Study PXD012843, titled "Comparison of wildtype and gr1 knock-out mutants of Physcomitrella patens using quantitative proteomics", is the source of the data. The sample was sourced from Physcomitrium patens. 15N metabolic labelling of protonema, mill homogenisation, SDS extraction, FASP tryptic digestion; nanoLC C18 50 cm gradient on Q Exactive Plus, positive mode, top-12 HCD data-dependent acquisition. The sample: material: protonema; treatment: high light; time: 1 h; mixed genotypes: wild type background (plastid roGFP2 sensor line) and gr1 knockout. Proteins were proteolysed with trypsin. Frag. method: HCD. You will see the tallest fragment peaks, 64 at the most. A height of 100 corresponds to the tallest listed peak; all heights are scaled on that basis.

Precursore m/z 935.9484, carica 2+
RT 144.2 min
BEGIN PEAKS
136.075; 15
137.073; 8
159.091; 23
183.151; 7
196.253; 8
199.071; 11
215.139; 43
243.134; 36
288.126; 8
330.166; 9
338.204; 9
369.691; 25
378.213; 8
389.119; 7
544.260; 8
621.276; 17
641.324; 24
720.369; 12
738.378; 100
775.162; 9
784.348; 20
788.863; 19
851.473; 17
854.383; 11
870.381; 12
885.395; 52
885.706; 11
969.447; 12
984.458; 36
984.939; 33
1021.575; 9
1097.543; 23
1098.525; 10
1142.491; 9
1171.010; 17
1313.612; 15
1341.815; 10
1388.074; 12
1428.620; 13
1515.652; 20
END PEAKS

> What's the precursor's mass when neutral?
1869.882 Da; that is (m/z − 1.00728) times 2.

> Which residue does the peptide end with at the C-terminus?
Arginine, R.

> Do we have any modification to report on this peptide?
The answer is no.

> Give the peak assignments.
y5 (621.276) | y6 (784.348) | y7 (885.395) | y8 (984.458) | y9 (1097.543) | y11 (1313.612) | y13 (1515.652) | b2 (243.134) | b3-H2O (338.204) | a2 (215.139) | int. SEL (330.166) | immonium Y (136.075)

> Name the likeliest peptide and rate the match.
  EILSDSELVTYTEESR (99%)

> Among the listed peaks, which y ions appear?
y5, y6, y7, y8, y9, y11 and y13.

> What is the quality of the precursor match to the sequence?
The theoretical value, m/z 935.9495, yields a relative error of -1.1 ppm.

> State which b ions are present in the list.
b2.